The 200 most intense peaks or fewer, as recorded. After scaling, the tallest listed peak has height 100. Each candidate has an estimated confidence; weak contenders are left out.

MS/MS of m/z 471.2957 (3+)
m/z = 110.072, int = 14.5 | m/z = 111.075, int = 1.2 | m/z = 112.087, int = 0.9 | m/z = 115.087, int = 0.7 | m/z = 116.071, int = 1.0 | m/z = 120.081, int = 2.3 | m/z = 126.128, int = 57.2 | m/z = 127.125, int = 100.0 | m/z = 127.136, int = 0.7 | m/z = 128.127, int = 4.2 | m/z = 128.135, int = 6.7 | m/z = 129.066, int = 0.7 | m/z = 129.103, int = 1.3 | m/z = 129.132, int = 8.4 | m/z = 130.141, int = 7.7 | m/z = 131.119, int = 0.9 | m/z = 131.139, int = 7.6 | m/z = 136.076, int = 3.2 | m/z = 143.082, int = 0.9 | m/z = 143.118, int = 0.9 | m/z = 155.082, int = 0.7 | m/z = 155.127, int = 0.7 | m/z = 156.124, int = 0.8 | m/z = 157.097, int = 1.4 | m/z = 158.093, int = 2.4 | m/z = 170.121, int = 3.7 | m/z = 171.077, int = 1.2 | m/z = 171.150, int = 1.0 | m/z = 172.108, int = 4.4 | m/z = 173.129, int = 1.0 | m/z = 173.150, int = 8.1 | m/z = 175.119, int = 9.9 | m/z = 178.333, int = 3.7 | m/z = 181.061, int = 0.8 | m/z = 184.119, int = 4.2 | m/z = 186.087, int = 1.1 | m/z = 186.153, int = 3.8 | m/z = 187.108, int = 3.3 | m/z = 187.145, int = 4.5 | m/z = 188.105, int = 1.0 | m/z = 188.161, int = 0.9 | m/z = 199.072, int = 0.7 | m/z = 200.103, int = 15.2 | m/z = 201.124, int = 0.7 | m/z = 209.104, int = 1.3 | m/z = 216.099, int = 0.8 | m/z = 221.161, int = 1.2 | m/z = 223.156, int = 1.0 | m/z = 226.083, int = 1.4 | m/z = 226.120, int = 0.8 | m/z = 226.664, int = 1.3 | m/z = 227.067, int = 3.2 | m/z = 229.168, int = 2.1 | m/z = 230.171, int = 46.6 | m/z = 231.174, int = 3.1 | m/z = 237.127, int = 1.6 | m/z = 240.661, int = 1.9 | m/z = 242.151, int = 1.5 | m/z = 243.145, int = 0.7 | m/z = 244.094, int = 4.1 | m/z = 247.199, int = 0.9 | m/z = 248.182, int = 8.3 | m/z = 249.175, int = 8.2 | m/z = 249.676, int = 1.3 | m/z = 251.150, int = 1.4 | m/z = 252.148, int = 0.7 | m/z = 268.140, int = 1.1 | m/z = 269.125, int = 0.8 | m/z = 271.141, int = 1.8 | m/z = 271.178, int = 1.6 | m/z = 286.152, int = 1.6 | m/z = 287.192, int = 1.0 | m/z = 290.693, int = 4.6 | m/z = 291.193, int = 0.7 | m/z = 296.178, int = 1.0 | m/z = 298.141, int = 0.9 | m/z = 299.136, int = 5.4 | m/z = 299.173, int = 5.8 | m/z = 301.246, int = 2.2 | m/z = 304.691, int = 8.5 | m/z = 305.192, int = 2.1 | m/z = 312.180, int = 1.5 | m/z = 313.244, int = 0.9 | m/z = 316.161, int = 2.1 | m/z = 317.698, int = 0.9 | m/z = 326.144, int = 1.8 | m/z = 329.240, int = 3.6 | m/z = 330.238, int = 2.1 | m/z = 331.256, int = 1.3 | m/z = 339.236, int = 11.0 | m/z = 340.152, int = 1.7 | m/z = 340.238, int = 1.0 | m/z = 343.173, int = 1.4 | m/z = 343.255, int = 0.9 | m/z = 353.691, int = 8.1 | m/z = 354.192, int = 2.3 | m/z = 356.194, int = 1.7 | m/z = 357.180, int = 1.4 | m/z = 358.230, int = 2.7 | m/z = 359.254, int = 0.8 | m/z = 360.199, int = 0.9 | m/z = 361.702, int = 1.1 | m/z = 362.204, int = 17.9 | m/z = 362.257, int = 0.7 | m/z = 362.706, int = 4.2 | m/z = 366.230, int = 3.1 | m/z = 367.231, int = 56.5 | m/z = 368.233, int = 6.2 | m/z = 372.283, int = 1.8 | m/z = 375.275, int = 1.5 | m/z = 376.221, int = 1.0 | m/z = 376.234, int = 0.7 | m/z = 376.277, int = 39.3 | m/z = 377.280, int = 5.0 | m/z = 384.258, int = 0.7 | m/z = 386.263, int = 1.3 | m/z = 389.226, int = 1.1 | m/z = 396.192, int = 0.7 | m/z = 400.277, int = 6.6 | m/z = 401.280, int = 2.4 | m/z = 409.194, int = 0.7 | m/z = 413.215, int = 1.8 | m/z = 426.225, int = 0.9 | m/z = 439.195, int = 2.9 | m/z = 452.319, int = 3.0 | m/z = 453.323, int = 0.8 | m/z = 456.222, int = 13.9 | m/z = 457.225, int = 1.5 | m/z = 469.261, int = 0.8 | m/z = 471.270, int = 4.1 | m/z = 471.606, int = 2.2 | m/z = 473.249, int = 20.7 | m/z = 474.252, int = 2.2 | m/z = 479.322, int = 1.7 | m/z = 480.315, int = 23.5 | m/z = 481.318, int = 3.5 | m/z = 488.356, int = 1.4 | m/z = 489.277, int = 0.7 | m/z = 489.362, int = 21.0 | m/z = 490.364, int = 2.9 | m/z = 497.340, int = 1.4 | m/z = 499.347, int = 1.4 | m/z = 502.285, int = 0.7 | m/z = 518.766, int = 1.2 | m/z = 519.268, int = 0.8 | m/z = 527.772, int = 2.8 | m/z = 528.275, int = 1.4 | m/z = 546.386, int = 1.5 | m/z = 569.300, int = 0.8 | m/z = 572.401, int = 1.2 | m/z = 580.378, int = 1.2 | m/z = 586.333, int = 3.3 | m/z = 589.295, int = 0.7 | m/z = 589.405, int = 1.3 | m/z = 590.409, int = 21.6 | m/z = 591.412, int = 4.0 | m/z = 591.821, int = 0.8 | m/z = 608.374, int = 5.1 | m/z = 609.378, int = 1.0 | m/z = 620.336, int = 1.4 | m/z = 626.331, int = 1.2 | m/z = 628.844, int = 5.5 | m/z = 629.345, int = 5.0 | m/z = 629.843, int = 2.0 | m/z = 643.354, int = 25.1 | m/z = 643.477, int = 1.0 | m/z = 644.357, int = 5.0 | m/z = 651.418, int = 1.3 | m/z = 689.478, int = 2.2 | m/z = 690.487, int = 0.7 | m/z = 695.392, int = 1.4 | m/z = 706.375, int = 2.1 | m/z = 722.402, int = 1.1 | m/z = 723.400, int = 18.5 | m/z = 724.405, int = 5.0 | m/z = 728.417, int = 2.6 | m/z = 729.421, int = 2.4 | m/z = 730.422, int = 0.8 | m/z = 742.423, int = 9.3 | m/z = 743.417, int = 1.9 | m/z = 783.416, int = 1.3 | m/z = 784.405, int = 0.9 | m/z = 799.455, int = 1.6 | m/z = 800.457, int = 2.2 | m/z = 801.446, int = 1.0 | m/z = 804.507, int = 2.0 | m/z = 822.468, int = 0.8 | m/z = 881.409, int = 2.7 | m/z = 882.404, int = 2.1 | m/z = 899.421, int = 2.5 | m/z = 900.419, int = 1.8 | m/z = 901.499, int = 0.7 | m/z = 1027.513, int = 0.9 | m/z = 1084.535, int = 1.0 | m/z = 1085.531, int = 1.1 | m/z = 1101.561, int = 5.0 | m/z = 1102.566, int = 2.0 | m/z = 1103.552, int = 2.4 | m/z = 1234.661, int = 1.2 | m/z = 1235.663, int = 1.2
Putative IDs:
1) [TMT6plex]-HLQDVTLK[TMT6plex] [firm, 99%]
Modifications: a TMT 6/10/11-plex tag on the N-terminus and a TMT 6/10/11-plex tag on K8
Calculated mass: 1410.8600 Da
Protein: Titin (TTN, Q8WZ42)
Position in protein: 9677-9684
Organism: Homo sapiens
Observed mass: 1410.865 Da
Assigned peaks:
* 376.277 = y1
* 489.362 = y2
* 590.409 = y3
* 689.478 = y4
* 804.507 = y5
* 367.231 = b1
* 184.119 = b1(2+)
* 480.315 = b2
* 240.661 = b2(2+)
* 608.374 = b3
* 304.691 = b3(2+)
* 723.400 = b4
* 362.204 = b4(2+)
* 822.468 = b5
* 359.254 = y1-NH3
* 572.401 = y3-H2O
* 287.192 = y3-NH3(2+)
* 296.178 = b3-NH3(2+)
* 706.375 = b4-NH3
* 353.691 = b4-NH3(2+)
* 339.236 = a1
* 452.319 = a2
* 580.378 = a3
* 173.129 = internal VT-CO
* 201.124 = internal VT
* 216.099 = internal QD-CO
* 242.151 = internal LQ
* 244.094 = internal QD
* 357.180 = internal LQD
* 110.072 = imm(H)
* 230.171 = intact tag
* 126.128 = reporter
* 127.125 = reporter
* 127.136 = reporter
* 128.127 = reporter
* 128.135 = reporter
* 129.132 = reporter
* 130.141 = reporter
* 131.139 = reporter
* 111.075 = imm(H) iso1
* 231.174 = intact tag iso1
* 305.192 = b3(2+) iso1
* 340.238 = a1 iso1
* 354.192 = b4-NH3(2+) iso1
* 362.706 = b4(2+) iso1
* 368.233 = b1 iso1
* 377.280 = y1 iso1
* 453.323 = a2 iso1
* 481.318 = b2 iso1
* 490.364 = y2 iso1
* 591.412 = y3 iso1
* 609.378 = b3 iso1
* 690.487 = y4 iso1
* 724.405 = b4 iso1
Probably mixed in: [TMT6plex]-VAVNDAHLLQYNHR (4+, m/z 470.51): y1 175.119, y2 312.180, b2 400.277, y3 426.225, b3 499.347, b5 728.417, b6 799.455

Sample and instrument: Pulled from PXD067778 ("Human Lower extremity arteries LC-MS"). The sample is from Homo sapiens. Sample conditions: material: lower extremity artery. Enzyme used for proteolysis: trypsin. Spectra were recorded on TripleTOF 5600 using HCD fragmentation.